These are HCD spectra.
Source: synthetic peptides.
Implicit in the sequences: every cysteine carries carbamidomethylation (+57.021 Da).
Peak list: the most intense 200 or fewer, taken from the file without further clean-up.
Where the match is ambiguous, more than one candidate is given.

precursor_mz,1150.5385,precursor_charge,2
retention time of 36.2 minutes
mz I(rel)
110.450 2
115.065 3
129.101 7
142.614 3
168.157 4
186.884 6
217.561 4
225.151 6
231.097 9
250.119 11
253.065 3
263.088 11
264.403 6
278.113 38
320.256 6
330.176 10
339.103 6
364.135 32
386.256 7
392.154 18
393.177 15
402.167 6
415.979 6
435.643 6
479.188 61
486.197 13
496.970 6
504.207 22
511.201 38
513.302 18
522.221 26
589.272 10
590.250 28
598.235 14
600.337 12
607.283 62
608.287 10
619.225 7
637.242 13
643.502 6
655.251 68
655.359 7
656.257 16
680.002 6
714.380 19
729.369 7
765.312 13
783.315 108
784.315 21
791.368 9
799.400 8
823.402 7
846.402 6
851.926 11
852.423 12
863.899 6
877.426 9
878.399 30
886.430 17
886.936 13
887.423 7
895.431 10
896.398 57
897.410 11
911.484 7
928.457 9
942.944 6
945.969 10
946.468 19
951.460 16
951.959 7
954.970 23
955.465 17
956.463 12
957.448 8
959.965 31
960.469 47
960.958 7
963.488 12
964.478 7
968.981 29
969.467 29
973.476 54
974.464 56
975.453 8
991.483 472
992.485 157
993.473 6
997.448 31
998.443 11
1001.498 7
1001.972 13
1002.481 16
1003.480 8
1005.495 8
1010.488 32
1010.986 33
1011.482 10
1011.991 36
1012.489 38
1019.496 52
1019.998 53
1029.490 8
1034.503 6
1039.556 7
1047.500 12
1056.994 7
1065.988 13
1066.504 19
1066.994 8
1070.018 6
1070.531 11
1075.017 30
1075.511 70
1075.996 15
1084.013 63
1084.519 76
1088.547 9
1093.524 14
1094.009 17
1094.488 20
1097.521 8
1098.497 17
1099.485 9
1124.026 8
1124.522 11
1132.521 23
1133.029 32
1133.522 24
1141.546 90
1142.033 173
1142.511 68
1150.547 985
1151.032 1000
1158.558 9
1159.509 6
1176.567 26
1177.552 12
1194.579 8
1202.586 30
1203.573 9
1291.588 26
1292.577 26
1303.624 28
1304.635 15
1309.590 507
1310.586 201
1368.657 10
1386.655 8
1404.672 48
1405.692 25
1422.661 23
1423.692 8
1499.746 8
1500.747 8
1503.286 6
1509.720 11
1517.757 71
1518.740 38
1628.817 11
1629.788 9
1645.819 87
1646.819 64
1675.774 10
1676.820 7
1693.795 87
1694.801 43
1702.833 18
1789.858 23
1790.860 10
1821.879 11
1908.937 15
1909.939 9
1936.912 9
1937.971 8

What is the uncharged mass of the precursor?
Take the m/z, subtract 1.00728, multiply what remains by 2, and you get 2299.062 Da.

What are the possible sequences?
NYNSKPSSIPNTTLQGSFTED
Conf.: 99%

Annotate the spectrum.
y2 +ED: 263.088
y3 +T: 364.135
y4 +F: 511.201
y5 +S: 598.235
y6 +G: 655.251
y7 +Q: 783.315
y8 +L: 896.398
y9 +T: 997.448
y10 +T: 1098.497
y12 +PN: 1309.590
y13 +I: 1422.661
y14 +S: 1509.720
y16 +PS: 1693.795
y17 +K: 1821.879
y18 +S: 1908.937
y18^2+: 954.970
y19^2+ +N: 1011.991
y20^2+ +Y: 1093.524
b2 +NY: 278.113
b3 +N: 392.154
b4 +S: 479.188
b5 +K: 607.283
b7 +PS: 791.368
b8 +S: 878.399
b9 +I: 991.483
b10 +P: 1088.547
b11 +N: 1202.586
b12 +T: 1303.624
b13 +T: 1404.672
b14 +L: 1517.757
b15 +Q: 1645.819
b15^2+: 823.402
b16 +G: 1702.833
b16^2+: 851.926
b17 +S: 1789.858
b17^2+: 895.431
b18 +F: 1936.912
b18^2+: 968.981
b19^2+ +T: 1019.496
b20^2+ +E: 1084.013
y6-H2O: 637.242
y7-H2O: 765.312
y12-H2O: 1291.588
y12-NH3: 1292.577
y16-H2O: 1675.774
y18-H2O^2+: 945.969
b5-H2O: 589.272
b5-NH3: 590.250
b9-H2O: 973.476
b9-NH3: 974.464
b10-H2O: 1070.531
b13-H2O: 1386.655
b14-H2O: 1499.746
b14-NH3: 1500.747
b15-NH3: 1628.817
b17-H2O^2+: 886.430
b18-H2O^2+: 959.965
b18-NH3^2+: 960.469
b19-H2O^2+: 1010.488
b20-H2O^2+: 1075.017
b20-NH3^2+: 1075.511
a2: 250.119
a9: 963.488
parent-H2O^2+: 1141.546
parent-NH3^2+: 1142.033
int TE: 231.097
int NSK: 330.176
int GSFT: 393.177
b5 13C: 608.287
y6 13C: 656.257
y7 13C: 784.315
b16^2+ 13C: 852.423
b17-H2O^2+ 13C: 886.936
y18-H2O^2+ 13C: 946.468
y18^2+ 13C: 955.465
b9 13C: 992.485
y9 13C: 998.443
b19-H2O^2+ 13C: 1010.986
b19-H2O^2+ 13C2: 1011.482
y19^2+ 13C: 1012.489
b19^2+ 13C: 1019.998
b20^2+ 13C: 1084.519
b12 13C: 1304.635
y12 13C: 1310.586
b15 13C: 1646.819
y16 13C: 1694.801
b17 13C: 1790.860
y18 13C: 1909.939

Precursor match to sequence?
Against the calculated m/z of 1150.5375, the error is +0.9 ppm.

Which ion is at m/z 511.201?
The ion y4 accounts for m/z 511.201: the last 4 residues (FTED), charge 1+.